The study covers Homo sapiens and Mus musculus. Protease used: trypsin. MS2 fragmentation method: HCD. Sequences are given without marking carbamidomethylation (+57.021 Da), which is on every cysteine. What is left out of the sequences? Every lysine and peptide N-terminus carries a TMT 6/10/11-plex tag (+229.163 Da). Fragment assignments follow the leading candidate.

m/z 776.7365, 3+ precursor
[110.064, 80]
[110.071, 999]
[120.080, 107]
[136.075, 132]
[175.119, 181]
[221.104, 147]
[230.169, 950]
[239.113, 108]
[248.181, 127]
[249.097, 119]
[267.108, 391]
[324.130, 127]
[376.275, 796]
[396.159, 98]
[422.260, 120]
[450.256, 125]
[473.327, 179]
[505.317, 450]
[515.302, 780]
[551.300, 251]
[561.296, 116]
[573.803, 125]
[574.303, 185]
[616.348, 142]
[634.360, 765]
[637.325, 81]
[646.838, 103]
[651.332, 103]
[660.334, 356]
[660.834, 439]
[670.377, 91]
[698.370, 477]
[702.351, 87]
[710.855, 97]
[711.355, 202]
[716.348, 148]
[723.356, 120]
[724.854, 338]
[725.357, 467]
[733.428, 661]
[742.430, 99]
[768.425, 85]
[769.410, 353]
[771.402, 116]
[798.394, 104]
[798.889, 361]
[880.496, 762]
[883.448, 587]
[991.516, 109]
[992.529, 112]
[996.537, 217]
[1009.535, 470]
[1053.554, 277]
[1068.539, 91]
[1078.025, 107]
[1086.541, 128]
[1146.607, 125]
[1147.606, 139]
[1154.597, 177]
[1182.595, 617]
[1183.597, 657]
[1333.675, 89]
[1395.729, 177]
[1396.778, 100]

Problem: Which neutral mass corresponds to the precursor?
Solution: 2327.188 Da [(m/z − 1.00728) × 3].

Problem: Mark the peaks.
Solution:
110.071 → immonium H
120.080 → immonium F
136.075 → immonium Y
230.169 → intact tag
239.113 → int EH-CO
249.097 → int EH-H2O
267.108 → int EH
324.130 → int GEH
376.275 → y1
422.260 → a2
450.256 → b2
505.317 → y2
551.300 → b3
573.803 → y7 2+
616.348 → y3-H2O
634.360 → y3
651.332 → b10-H2O 2+
660.334 → b10 2+
660.834 → b10 2+ isotope
670.377 → a4
698.370 → b4
716.348 → b11-NH3 2+
724.854 → b11 2+
725.357 → b11 2+ isotope
733.428 → y4
769.410 → b5
771.402 → y11-H2O 2+
798.394 → b12 2+
880.496 → y5
883.448 → b6
991.516 → y6-H2O
996.537 → b7
1009.535 → y6
1053.554 → b8
1146.607 → y7
1147.606 → y7 isotope
1154.597 → a9
1182.595 → b9
1183.597 → b9 isotope

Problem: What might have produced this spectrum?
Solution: GYTFANLGEHEFVEEK
Match confidence: 0.99

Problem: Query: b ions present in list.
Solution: b2, b3, b4, b5, b6, b7, b8, b9, b10, b11 and b12.

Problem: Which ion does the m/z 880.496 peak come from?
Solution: That peak, m/z 880.496, is y5: the last 5 residues (FVEEK), charge 1+.

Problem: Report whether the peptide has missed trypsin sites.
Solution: No missed sites.

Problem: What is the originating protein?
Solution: SUMO-activating enzyme subunit 1 (SAE1, Q9UBE0, Homo sapiens), residues 163 to 178; the same sequence is also encoded elsewhere (other genes: 1).